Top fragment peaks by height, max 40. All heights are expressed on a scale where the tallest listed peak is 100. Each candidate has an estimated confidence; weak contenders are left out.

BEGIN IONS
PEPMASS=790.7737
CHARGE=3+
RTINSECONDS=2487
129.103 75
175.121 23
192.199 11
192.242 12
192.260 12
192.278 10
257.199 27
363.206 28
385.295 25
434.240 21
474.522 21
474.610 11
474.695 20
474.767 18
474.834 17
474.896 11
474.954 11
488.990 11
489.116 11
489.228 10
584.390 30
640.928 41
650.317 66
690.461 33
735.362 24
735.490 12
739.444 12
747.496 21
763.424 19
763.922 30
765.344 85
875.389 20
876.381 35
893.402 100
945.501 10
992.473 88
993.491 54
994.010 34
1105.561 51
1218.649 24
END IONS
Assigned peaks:
* 129.103 = b2++
* 175.121 = y1+
* 257.199 = b2+
* 385.295 = b3+
* 434.240 = y4+
* 584.390 = b11-H3PO4++
* 640.928 = b12-H3PO4++
* 650.317 = y6+
* 690.461 = b13-H3PO4++
* 747.496 = b7-H3PO4+
* 763.424 = y14++
* 763.922 = y14++ isotope
* 765.344 = y7+
* 875.389 = y8-H2O+
* 876.381 = y8-NH3+
* 893.402 = y8+
* 992.473 = y9+
* 1105.561 = y10+
* 1218.649 = y11+
Proposed sequence: KKKPPVS(ph)PPLLLVQDSETTGR
Certainty: 0.95
Other contenders: n/a
Chemical formula: C102H177N28O34P
Error: +11.5 ppm
Share of listed intensity explained: 69%
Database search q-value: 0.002
From protein: Structure-specific endonuclease subunit SLX4 (SLX4, Q8IY92)
Position in protein: 461-481
Species: Homo sapiens
Precursor neutral mass: 2369.299 Da
Order not shown by the fragments: P4-S7, P8-L10, S16-E17, T18-G20

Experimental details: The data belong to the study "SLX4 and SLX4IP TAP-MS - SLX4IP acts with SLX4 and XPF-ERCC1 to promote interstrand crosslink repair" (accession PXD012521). Material from Homo sapiens was analysed. Recorded for this sample: strain: HEK293T; material: cells; treatment: mitomycin C; dose: 100 ng/ml; time: 24 h; extract: tandem affinity purification (streptavidin and S-protein beads). The proteins had been digested by trypsin. Spectra from Q Exactive, fragmentation method HCD.